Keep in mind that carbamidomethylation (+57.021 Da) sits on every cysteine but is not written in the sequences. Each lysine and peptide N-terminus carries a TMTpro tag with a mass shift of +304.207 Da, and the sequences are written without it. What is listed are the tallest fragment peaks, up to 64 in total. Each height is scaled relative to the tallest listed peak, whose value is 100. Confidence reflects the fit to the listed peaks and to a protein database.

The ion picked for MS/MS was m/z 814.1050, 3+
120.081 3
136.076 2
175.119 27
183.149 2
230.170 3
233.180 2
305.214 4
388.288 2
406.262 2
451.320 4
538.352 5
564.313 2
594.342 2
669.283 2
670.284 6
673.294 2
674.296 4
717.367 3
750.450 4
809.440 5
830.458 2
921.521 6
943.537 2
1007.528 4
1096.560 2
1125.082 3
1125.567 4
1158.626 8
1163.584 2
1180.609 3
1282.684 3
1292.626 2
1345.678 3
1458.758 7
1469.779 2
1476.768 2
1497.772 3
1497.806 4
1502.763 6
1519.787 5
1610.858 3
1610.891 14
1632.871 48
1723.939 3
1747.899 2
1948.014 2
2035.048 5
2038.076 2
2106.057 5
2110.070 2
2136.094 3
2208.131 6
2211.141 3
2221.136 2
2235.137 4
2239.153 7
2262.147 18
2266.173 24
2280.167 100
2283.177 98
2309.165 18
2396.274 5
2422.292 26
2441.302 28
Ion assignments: [(175.119, "y1 +R"), (717.367, "y5"), (830.458, "y6 +L"), (943.537, "y7 +L"), (1158.626, "y9 +SQ"), (1497.806, "y12 +PIE"), (1610.891, "y13 +L"), (1747.899, "y14 +D[+21.9819]"), (1948.014, "y16 +TV"), (2035.048, "y17 +S"), (406.262, "b1 +T"), (594.342, "b3 +ST"), (1282.684, "b9"), (1497.772, "b11 +SQ"), (1610.858, "b12 +L"), (1723.939, "b13 +L"), (2038.076, "b15 +WQ"), (2266.173, "b17 +LD"), (1469.779, "a11"), (305.214, "whole tag")]
Best hit: TSTVDLPIESQLLWQLDR with a sodium ion in place of a proton (+21.982 Da); the site is not settled (prob. 0.90)
Source protein: Heat shock 70 kDa protein 4 (Hspa4, O88600) | Precursor neutral mass: 2439.293 Da

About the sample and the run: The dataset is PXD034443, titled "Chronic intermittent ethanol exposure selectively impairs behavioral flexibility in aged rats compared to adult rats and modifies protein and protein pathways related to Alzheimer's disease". The sample comes from Rattus norvegicus. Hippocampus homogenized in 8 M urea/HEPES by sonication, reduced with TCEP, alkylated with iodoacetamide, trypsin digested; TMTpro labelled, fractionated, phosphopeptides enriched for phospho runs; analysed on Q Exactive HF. Sample details: material: hippocampus; time: aged (70 weeks old at start); tmt mix: ethanol gavage and water gavage rats; fraction: 2. Digestion enzyme: trypsin. Acquisition instrument: Q Exactive HF.